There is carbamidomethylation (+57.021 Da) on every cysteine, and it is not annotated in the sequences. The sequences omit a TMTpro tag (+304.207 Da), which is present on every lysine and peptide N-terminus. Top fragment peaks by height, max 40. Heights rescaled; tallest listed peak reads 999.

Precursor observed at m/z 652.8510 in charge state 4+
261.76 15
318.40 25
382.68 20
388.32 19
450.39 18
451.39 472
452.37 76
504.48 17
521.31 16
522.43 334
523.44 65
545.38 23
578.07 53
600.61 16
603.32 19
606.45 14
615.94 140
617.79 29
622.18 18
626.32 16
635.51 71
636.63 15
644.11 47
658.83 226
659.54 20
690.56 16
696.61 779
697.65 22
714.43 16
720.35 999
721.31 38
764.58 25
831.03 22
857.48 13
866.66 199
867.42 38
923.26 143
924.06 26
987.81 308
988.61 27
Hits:
1) VQAGEN[Deamidated]GGAQGRDDAIELAK (moderate)
Precursor neutral mass: 2607.375 Da
What each peak is:
  318.40 y3 2+
  451.39 y1
  452.37 y1 isotope
  522.43 y2
  523.44 y2 isotope
  635.51 y3
  636.63 y3 isotope
  696.61 y10 2+
  764.58 y4
  831.03 b14 2+
  866.66 b15 2+
  923.26 b16 2+
  987.81 b17 2+

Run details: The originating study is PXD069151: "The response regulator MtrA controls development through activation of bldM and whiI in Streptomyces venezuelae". Taxon: Streptomyces venezuelae. Cleavage enzyme: trypsin. Recorded with CID fragmentation (instrument: Orbitrap Eclipse). Low-resolution MS/MS; allow 0.5 m/z on fragment masses.